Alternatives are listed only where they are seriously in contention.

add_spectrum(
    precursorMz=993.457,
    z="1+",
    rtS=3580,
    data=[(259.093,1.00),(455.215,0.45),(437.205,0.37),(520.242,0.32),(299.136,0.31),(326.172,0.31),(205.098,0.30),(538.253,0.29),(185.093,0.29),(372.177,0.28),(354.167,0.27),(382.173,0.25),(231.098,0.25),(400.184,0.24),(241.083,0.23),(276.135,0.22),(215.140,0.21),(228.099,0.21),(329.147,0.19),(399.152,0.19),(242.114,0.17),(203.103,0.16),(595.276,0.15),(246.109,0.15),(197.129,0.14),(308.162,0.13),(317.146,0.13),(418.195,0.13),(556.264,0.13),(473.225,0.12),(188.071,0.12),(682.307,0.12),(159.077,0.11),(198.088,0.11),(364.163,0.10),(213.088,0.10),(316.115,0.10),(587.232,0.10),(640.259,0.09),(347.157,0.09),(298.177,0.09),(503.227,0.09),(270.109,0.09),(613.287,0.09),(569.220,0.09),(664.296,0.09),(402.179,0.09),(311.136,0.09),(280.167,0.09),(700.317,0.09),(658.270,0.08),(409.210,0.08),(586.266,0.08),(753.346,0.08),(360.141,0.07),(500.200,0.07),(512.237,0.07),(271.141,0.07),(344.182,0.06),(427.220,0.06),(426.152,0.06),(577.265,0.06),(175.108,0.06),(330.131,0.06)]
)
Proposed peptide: EEITTGSAW - confident
Mods: none; Formula: C43H64N10O17; Explained intensity: 36%; Bond coverage: 5 of 8; Measured neutral mass: 992.450 Da
Peak labels: 205.098 is y1, 228.099 is TGS-H2O internal, 231.098 is a2, 246.109 is TGS internal, 259.093 is b2, 276.135 is y2, 317.146 is TGSA internal, 344.182 is a3, 347.157 is TTGS internal, 372.177 is b3, 402.179 is y4-H2O, 455.215 is b4-H2O, 473.225 is b4, 503.227 is y5-H2O, 556.264 is b5-H2O, 613.287 is b6-H2O, 700.317 is b7-H2O

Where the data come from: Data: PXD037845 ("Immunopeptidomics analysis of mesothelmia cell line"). Sample: Homo sapiens. No protease step here; the peptides were measured undigested. Data acquired on Orbitrap Fusion.